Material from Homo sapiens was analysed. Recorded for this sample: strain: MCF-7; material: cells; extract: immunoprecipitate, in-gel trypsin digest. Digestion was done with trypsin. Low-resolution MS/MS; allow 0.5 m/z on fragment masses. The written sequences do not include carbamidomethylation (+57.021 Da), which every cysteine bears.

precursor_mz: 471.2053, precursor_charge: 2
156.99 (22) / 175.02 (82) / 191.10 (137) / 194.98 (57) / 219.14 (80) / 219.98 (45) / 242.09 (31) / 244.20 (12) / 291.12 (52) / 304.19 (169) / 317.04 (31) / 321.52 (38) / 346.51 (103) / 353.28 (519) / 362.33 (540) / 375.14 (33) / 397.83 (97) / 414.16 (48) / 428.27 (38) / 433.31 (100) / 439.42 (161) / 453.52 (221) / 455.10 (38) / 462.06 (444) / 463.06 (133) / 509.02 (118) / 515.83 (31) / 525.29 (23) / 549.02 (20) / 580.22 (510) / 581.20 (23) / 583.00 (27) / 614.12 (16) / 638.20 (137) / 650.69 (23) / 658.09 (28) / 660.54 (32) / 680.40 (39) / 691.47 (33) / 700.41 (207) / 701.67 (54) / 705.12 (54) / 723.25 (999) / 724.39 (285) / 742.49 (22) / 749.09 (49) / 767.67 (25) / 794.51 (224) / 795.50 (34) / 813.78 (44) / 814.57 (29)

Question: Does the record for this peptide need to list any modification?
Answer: Yep: methylation on E3 and oxidation on M4.

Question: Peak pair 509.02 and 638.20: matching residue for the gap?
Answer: Taking the difference yields 129.18, in agreement with glutamate (E), residue mass 129.04.

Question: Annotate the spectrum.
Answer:
- 175.02: y1
- 191.10: a2
- 219.14: b2
- 304.19: y2
- 353.28: y5-H2O++
- 362.33: y5++ or b3
- 397.83: y6++
- 433.31: y3
- 462.06: precursor-H2O++
- 509.02: b4
- 580.22: y4
- 581.20: y4 isotope
- 638.20: b5
- 723.25: y5
- 724.39: y5 isotope
- 794.51: y6
- 795.50: y6 isotope

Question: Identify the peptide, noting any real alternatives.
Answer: FAE(+14.02)M(+15.99)EER
Conf.: 0.90

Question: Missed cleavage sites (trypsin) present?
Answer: Missed sites: 0.

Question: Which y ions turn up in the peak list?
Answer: y1, y2, y3, y4, y5 and y6.

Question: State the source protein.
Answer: Chromodomain-helicase-DNA-binding protein 4 (CHD4, Q14839), residues 605 to 611.

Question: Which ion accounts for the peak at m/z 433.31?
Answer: That's y3 at m/z 433.31, in other words the last 3 residues (EER), charge 1+.